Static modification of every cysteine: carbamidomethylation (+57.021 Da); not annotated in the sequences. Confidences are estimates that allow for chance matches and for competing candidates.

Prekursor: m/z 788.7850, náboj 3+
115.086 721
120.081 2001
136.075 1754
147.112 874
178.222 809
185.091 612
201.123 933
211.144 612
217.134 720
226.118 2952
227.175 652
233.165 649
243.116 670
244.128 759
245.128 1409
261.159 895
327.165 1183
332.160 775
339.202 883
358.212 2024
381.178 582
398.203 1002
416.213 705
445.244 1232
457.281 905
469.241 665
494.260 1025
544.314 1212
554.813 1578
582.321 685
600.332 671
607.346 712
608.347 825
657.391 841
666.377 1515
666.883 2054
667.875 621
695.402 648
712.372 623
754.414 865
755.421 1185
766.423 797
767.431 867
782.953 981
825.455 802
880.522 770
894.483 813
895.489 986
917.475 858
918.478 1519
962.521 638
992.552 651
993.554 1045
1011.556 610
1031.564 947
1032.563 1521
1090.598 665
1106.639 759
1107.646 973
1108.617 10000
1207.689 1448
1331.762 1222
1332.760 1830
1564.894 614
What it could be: {"AATTAALLSPFLVPMLLEQIHK": 0.90}
PTMs: none | Calculated monoisotopic mass: 2363.3287 Da | Precursor error: +1.9 ppm | Backbone bonds with an ion: 10 of 21
Interpreted peaks: y1 (147.112), y6 (767.431), y7 (880.522), y8 (1011.556), y9 (1108.617), y9^2 (554.813), y10 (1207.689), y13 (1564.894), y13^2 (782.953), b3 (244.128), b5 (416.213), b7 (600.332), y8-18 (993.554), y9-18 (1090.598), b3-18 (226.118), b4-18 (327.165), b5-18 (398.203), b6-18 (469.241), b7-18 (582.321), b8-18 (695.402), a2 (115.086), int(SP) (185.091), int(LS) (201.123), int(PF-28) (217.134), int(LL) (227.175), int(FL-28) (233.165), int(PF) (245.128), int(FL) (261.159), int(SPF) (332.160), int(PFL) (358.212), int(LSPF) (445.244), int(PFLV) (457.281), int(PMLLEQ) (712.372), imm(F) (120.081)

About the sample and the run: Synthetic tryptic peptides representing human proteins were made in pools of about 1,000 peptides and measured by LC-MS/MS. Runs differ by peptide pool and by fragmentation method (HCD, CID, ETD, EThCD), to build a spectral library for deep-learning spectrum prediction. Conditions of this sample: run type: standard; material: synthetic tryptic peptide pool. Instrument = Orbitrap Fusion ETD; fragmentation = HCD. Material: synthetic peptides.